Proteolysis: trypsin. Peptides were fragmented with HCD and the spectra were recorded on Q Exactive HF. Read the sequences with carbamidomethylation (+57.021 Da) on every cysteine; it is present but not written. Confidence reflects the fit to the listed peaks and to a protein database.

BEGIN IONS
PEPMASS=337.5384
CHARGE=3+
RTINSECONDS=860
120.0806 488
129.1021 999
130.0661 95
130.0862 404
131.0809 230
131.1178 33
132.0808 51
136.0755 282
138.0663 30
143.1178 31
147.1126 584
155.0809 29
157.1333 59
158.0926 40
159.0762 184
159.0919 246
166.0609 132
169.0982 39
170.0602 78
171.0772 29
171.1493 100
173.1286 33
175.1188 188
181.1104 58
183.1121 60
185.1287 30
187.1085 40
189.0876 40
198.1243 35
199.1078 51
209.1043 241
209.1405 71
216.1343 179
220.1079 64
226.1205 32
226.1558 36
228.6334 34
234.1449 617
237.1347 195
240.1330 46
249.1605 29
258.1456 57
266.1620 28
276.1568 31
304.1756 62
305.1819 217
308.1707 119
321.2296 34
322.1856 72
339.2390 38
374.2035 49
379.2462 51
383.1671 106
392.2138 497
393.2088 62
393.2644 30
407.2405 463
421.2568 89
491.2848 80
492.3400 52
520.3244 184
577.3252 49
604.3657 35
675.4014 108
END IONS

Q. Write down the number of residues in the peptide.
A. Residues: 10.

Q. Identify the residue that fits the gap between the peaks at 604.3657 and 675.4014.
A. The observed gap, 71.0357, agrees with the residue mass of alanine (A), 71.0371.

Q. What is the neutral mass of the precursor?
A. The calculation (m/z − 1.00728) × 3 returns 1009.593 Da.

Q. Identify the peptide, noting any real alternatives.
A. VVHALVSASK
Probability: 98%
Other possibilities: none in contention

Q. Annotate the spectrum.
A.
129.10  y1-H2O
130.09  y1-NH3
131.08  int. SA-CO
147.11  y1
157.13  int. AL-CO
159.08  int. SA
169.10  int. VS-H2O
171.15  a2
181.11  int. HA-CO
185.13  int. AL
187.11  int. VS
209.10  int. HA
209.14  int. VH-CO
216.13  y2-H2O
234.14  y2
237.13  int. VH
240.13  int. VSA-H2O
258.15  int. VSA
305.18  y3
308.17  int. VHA
322.19  int. HAL
374.20  y4-H2O
379.25  a4
392.21  y4
407.24  b4
421.26  int. VHAL
491.28  y5
520.32  b5
604.37  y6
675.40  y7

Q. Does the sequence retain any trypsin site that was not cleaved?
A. Zero.

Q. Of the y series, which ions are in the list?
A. y1, y2, y3, y4, y5, y6 and y7.

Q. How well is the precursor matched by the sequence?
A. The calculated value is m/z 337.5380, and the resulting error is +1.3 ppm.